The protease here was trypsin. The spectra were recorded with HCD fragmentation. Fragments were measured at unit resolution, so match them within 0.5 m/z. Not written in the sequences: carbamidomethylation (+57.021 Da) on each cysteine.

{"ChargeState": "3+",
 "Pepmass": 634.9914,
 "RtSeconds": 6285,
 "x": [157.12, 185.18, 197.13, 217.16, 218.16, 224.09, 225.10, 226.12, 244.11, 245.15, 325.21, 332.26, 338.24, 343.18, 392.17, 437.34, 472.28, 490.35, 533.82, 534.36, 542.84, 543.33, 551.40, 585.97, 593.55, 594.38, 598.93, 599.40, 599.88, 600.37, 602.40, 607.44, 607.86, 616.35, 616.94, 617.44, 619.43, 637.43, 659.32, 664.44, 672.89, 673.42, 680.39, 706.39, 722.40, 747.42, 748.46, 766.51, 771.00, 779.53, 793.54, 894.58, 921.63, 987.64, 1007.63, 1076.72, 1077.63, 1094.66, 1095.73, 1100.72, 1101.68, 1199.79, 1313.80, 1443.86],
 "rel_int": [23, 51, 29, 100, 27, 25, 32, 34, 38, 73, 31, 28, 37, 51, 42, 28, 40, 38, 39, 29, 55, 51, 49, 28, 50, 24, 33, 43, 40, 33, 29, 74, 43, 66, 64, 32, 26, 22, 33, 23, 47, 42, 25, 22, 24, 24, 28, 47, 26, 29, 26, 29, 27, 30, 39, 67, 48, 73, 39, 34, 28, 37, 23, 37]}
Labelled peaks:
m/z 245.15: b2
m/z 332.26: b3
m/z 490.35: b5
m/z 637.43: b6
m/z 766.51: b7
m/z 894.58: b8
m/z 1007.63: b9
m/z 1094.66: b10
m/z 616.35: b11++
m/z 672.89: b12++
m/z 1443.86: b13
m/z 722.40: b13++
m/z 779.53: b14++
m/z 619.43: b6-H2O
m/z 748.46: b7-H2O
m/z 217.16: y2 or a2
m/z 1095.73: b10 iso1
Call: FPSGTFEQISHLVNEVV
Conf.: good
Chemical formula: C87H131N21O27 | Intensity explained: 30% | Termini: one end was not made by the enzyme | Residues the ladder does not order: F1-P2, G4-T5, E15-V17